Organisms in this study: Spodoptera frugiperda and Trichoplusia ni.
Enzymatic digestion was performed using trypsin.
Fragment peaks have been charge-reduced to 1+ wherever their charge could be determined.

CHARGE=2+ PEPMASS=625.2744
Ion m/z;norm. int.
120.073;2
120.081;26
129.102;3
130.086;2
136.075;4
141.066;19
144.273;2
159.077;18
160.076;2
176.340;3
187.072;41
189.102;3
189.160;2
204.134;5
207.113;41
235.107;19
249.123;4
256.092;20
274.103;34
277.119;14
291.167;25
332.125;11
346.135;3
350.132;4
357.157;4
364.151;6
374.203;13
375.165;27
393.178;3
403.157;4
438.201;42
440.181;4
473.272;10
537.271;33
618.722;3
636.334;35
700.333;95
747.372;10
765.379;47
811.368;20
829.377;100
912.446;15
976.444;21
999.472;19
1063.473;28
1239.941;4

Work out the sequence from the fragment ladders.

The 2+ precursor ion, m/z 625.2744, has neutral mass 1248.534 Da.

y ions read from the C-terminal end; the starting point is water plus a proton (19.018):
y2 204.134: +185.116 = possibly G + K (order not shown)
y3 291.167: +87.033 = S
y4 438.201: +147.034 = M(+15.99)
y5 537.271: +99.070 = V
y6 700.333: +163.062 = Y
y7 829.377: +129.044 = E
y8 976.444: +147.067 = F
y9 1063.473: +87.029 = S
Intact peptide (MH+) less the final y ion: 186.07 = possibly W, or A + D, or E + G (order not shown)

The b series goes from the N-terminus, and its starting value is a proton (1.007):
b? 187.072: +186.065 = possibly W, or A + D, or E + G (order not shown)
b? 274.103: +87.031 = S

Together the steps give [gap 186.065]SFEYVM(+15.99)S[gap 185.116], with each open stretch written as its mass.

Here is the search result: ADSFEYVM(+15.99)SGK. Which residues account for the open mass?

AD weighs 186.064, for the gap of 186.065.
GK weighs 185.116, for the gap of 185.116.
Calculated mass 1248.533 Da; observed 1248.534 Da.

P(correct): 99%
Peak annotations: 829.377 y7+ | 700.333 y6+ | 765.379 y7-CH4SO+ | 438.201 y4+ | 207.113 internal-SF-CO | 187.072 b2+ | 636.334 y6-CH4SO+ | 274.103 b3+ | 537.271 y5+ | 1063.473 y9+ | 120.081 immonium F | 291.167 y3+ | 976.444 y8+ | 811.368 y7-H2O+ | 256.092 b3-H2O+ | 235.107 internal-SF | 999.472 y9-CH4SO+ | 159.077 a2+ | 912.446 y8-CH4SO+ | 277.119 internal-FE | 374.203 y4-CH4SO+ | 332.125 internal-DSF-H2O | 473.272 y5-CH4SO+ | 364.151 internal-SFE | 204.134 y2+ | 350.132 internal-DSF | 136.075 immonium Y | 249.123 internal-FE-CO | 403.157 b4-H2O+ | 440.181 internal-FEY | 129.102 y1-H2O+ | 130.086 y1-NH3+